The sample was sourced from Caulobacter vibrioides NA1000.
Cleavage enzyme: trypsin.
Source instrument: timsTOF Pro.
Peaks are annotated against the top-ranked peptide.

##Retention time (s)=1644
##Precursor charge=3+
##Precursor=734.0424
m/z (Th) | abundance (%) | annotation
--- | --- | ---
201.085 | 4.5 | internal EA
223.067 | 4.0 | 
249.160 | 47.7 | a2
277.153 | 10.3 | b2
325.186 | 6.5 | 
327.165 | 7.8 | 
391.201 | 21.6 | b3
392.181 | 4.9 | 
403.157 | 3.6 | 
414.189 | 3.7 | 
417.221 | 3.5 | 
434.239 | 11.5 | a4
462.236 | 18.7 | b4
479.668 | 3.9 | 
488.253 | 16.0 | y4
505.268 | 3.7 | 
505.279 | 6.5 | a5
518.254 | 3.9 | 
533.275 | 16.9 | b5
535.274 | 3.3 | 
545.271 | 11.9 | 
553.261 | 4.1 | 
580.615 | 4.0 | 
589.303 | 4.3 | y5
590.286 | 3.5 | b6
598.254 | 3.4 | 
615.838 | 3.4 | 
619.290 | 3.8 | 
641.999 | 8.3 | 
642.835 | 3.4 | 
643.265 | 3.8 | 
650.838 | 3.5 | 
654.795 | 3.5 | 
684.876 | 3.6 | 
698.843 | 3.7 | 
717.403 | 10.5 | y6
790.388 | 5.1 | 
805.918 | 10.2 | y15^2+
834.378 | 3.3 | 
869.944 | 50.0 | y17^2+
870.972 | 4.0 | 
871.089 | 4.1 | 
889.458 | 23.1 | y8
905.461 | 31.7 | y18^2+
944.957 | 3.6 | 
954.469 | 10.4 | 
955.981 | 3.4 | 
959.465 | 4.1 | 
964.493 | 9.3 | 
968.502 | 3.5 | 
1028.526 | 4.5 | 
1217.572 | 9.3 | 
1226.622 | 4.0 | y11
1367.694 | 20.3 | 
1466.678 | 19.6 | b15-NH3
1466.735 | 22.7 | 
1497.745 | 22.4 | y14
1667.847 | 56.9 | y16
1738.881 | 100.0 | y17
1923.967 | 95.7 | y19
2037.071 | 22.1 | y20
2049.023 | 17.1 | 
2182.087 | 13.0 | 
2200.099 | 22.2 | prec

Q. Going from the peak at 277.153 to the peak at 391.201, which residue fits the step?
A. Here the gap is 114.048, a match for asparagine (N) with its residue mass of 114.043.

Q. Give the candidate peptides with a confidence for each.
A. YLNAAGIEAASIHGDKTQGQR (confident, 99%)

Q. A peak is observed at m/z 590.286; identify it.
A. The peak at m/z 590.286 is the ion b6, which here means the first 6 residues (YLNAAG), charge 1+.

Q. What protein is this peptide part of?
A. DEAD-box ATP-dependent RNA helicase RhpA (CCNA_00878, A0A0H3C5T6), residues 264 to 284.

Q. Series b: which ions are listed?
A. b2, b3, b4, b5 and b6.

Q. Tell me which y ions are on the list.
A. y4, y5, y6, y8, y11, y14, y15, y16, y17, y18, y19 and y20.